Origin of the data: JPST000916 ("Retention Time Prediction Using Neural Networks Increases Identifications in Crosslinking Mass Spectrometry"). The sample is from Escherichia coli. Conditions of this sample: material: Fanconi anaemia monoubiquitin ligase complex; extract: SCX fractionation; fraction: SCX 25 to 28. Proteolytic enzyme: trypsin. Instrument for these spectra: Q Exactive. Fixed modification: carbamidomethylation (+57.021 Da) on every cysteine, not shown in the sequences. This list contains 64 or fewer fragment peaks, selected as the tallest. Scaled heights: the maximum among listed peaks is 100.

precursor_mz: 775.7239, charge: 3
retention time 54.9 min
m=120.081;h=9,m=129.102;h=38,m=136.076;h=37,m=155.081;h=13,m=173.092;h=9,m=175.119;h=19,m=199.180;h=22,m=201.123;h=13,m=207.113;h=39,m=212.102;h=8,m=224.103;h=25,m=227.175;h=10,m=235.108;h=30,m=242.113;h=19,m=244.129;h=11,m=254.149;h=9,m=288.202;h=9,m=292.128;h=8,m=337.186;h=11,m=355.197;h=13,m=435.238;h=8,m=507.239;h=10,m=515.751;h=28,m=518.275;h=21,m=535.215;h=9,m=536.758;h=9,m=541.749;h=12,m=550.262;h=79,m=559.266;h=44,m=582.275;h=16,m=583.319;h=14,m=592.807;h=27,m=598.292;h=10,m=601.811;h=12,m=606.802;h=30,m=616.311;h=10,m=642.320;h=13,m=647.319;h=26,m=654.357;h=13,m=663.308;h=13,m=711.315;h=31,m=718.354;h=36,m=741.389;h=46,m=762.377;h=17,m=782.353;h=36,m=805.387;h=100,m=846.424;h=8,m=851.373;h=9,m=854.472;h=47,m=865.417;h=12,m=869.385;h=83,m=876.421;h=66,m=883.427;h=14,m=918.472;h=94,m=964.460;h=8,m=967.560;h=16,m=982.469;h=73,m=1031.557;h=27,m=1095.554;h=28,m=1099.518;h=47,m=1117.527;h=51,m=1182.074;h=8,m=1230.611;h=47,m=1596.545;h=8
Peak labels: 136.076 (imm(Y)), 155.081 (internal PG), 175.119 (y1), 199.180 (internal II-CO), 201.123 (internal SI), 207.113 (a2), 212.102 (internal NP), 224.103 (internal PGS-H2O), 227.175 (internal II), 235.108 (b2), 242.113 (internal PGS), 244.129 (internal DK), 288.202 (y2), 292.128 (b3), 355.197 (internal PGSI), 435.238 (y3), 507.239 (b10-NH3²⁺), 515.751 (b10²⁺), 518.275 (y4-CH4SO), 535.215 (b5), 550.262 (b11-H2O²⁺), 559.266 (b11²⁺), 582.275 (y4), 606.802 (b12-H2O²⁺), 647.319 (y5-CH4SO), 663.308 (b6), 711.315 (y5), 718.354 (y6-CH4SO), 762.377 (b7), 782.353 (y6), 805.387 (y7-CH4SO), 851.373 (y7-H2O), 869.385 (y7), 876.421 (b8), 918.472 (y8-CH4SO), 964.460 (y8-H2O), 982.469 (y8), 1031.557 (y9-CH4SO), 1095.554 (y9), 1099.518 (b11-H2O), 1117.527 (b11), 1230.611 (b12)
Interpretation: YAGQDKVNPGSIILSAEM[Oxidation]M[Oxidation]LR [99%]
Formula: C99H165N27O33S2
Monoisotopic mass: 2324.1505 Da
Backbone bonds with an ion: 17 of 20
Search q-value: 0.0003